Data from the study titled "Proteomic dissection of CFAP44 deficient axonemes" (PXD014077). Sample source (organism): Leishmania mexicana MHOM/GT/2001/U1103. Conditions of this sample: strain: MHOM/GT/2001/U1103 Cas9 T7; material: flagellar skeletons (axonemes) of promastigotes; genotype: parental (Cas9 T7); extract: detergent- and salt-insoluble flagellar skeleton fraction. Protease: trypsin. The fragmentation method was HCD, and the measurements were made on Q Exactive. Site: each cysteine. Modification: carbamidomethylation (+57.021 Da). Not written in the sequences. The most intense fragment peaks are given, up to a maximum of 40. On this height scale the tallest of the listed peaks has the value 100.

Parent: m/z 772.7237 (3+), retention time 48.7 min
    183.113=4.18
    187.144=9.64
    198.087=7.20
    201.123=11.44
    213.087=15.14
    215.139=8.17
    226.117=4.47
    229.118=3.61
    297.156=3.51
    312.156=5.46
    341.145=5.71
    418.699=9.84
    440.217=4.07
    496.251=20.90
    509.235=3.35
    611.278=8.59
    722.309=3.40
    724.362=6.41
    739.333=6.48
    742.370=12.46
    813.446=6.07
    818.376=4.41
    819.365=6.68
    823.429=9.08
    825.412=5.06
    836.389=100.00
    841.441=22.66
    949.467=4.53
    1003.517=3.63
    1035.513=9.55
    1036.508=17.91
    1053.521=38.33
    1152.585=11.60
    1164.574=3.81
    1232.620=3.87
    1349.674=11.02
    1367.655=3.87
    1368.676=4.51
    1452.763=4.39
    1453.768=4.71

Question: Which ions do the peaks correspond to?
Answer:
496.251	y4
611.278	y5 +D
739.333	y6 +Q
836.389	y7 +P
418.699	y7++
949.467	y8 +I
1036.508	y9 +S
1164.574	y10 +Q
229.118	b2 +EV
742.370	b6
841.441	b7 +V
1053.521	b9 +PD
1152.585	b10 +V
722.309	y6-NH3
818.376	y7-H2O
819.365	y7-NH3
724.362	b6-H2O
823.429	b7-H2O
1035.513	b9-H2O
1349.674	b12-H2O
201.123	a2
813.446	a7
213.087	internal-PD
226.117	internal-PQ
312.156	internal-DVP
341.145	internal-PQD
440.217	internal-PDVQ

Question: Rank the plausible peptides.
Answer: EVLERDVPDVQSIPQDSFSR (confidence 99%)

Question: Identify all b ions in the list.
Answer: b2, b6, b7, b9 and b10.

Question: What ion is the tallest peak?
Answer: The signal at m/z 836.389 corresponds to y7, namely the last 7 residues (PQDSFSR), charge 1+.